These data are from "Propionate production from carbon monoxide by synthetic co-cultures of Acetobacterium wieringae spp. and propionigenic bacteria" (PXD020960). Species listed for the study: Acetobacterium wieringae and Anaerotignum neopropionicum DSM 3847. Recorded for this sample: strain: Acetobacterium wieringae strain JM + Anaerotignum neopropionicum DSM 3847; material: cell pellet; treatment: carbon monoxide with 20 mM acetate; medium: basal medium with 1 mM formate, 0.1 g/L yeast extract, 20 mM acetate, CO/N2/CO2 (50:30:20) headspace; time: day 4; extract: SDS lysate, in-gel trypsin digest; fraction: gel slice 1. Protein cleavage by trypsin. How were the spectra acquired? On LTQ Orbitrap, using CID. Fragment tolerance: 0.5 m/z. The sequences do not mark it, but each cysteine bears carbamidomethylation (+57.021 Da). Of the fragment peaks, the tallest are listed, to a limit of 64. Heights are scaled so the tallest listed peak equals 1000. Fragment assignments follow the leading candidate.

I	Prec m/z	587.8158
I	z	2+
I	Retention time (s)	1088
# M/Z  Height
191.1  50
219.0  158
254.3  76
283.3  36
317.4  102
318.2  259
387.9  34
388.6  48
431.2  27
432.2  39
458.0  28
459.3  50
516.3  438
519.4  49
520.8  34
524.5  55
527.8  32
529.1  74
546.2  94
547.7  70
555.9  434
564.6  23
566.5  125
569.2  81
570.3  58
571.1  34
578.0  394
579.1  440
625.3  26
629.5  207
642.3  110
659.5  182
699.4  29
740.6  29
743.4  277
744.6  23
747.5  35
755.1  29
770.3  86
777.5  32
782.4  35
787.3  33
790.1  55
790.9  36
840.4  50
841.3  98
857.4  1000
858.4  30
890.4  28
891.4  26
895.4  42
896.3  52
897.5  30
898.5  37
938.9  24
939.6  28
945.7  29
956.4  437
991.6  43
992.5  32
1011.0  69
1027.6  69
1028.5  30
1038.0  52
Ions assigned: a2 = 191.1, b2 = 219.0, y3 = 317.4, b3 = 318.2, b4 = 432.2, y5 = 459.3, y6 = 516.3, b5-17 = 529.1, b5 = 546.2, p-18^2 = 579.1, y7 = 629.5, b6-17 = 642.3, b6 = 659.5, b7-17 = 699.4, y8 = 743.4, y8 iso1 = 744.6, b8-17 = 770.3, b8 = 787.3, b9-17 = 841.3, y9 = 857.4, b10-18 = 897.5, b10-17 = 898.5, y10 = 956.4, y11 = 1027.6
ID: M[Oxidation]AVNNLGAAGIK
Reliability: almost certain, 99%
PTMs: oxidation on M1; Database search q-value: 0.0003; Measured neutral mass: 1173.617 Da; Residues whose order the peaks leave open: G10-K12